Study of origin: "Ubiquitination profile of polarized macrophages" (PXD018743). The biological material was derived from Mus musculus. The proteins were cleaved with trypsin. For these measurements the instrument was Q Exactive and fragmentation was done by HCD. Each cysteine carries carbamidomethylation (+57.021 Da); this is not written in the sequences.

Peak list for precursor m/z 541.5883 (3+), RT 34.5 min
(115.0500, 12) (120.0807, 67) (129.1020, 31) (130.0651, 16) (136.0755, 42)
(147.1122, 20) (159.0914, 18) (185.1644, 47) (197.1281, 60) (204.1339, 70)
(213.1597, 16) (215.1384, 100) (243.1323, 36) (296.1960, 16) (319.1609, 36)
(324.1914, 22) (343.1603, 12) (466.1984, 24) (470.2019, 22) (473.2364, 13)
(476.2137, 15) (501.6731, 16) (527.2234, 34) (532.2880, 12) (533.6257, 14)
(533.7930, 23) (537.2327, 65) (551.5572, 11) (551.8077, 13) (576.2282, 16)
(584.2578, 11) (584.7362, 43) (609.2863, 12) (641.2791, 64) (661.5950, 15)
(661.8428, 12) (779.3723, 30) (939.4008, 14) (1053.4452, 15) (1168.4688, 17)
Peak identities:
ion	m/z
y1-H2O	129.1020
y1	147.1122
internal LV-CO	185.1644
y2	204.1339
internal LV	213.1597
a2	215.1384
b2	243.1323
y3	319.1609
b3-H2O	324.1914
internal LDN	343.1603
y4	466.1984
y7++	470.2019
y5-CH4SO	473.2364
y8++	527.2234
y5	537.2327
y9-NH3++	576.2282
y9++	584.7362
y10++	641.2791
y6	779.3723
y7	939.4008
y8	1053.4452
y9	1168.4688
Possible sequences:
1. ELVLDNCK[+114.0429]AM[+15.9949]DGK (confidence 0.99)
Calculated mass: 1621.7440 Da
Precursor error: -0.6 ppm
Protein: Acidic leucine-rich nuclear phosphoprotein 32 family member B (Anp32b, Q9EST5)
Position in protein: 21-33
Taxon: Mus musculus
Precursor neutral mass: 1621.743 Da